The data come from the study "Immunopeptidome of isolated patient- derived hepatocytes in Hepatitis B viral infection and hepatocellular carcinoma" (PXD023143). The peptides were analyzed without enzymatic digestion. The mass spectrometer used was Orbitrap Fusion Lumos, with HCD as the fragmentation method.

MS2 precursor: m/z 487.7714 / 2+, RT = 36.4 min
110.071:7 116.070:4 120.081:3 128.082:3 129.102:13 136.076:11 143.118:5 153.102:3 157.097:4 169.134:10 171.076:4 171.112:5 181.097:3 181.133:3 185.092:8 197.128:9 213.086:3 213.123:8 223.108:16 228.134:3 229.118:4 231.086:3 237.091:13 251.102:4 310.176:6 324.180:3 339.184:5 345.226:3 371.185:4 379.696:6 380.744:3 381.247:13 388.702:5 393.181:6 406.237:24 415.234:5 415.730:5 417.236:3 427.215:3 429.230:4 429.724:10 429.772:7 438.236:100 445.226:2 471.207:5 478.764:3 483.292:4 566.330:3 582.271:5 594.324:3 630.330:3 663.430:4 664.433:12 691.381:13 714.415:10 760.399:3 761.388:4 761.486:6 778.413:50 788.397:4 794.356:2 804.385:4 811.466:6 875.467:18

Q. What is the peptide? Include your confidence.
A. VPSGKIM[+15.9949]QV 99%

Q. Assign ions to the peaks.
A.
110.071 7 n/a
116.070 4 n/a
120.081 3 n/a
128.082 3 n/a
129.102 13 n/a
136.076 11 n/a
143.118 5 n/a
153.102 3 n/a
157.097 4 int. PS-CO
169.134 10 a2+
171.076 4 n/a
171.112 5 n/a
181.097 3 n/a
181.133 3 n/a
185.092 8 int. PS
197.128 9 b2+
213.086 3 n/a
213.123 8 n/a
223.108 16 n/a
228.134 3 y2-H2O+
229.118 4 y2-NH3+
231.086 3 n/a
237.091 13 n/a
251.102 4 n/a
310.176 6 n/a
324.180 3 n/a
339.184 5 n/a
345.226 3 n/a
371.185 4 n/a
379.696 6 n/a
380.744 3 n/a
381.247 13 n/a
388.702 5 n/a
393.181 6 y3+
406.237 24 y8-CH4SO++
415.234 5 n/a
415.730 5 n/a
417.236 3 n/a
427.215 3 n/a
429.230 4 b8++
429.724 10 y8-NH3++
429.772 7 n/a
438.236 100 y8++
445.226 2 n/a
471.207 5 n/a
478.764 3 p-H2O++
483.292 4 int. PSGKI
566.330 3 n/a
582.271 5 n/a
594.324 3 n/a
630.330 3 int. PSGKIM[+15.9949]
663.430 4 n/a
664.433 12 n/a
691.381 13 y6+
714.415 10 y7-CH4SO+
760.399 3 y7-H2O+
761.388 4 y7-NH3+
761.486 6 n/a
778.413 50 y7+
788.397 4 n/a
794.356 2 n/a
804.385 4 n/a
811.466 6 y8-CH4SO+
875.467 18 y8+

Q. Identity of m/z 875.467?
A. The peak at m/z 875.467 is assigned to y8+, which represents the last 8 residues (PSGKIMQV), charge 1+.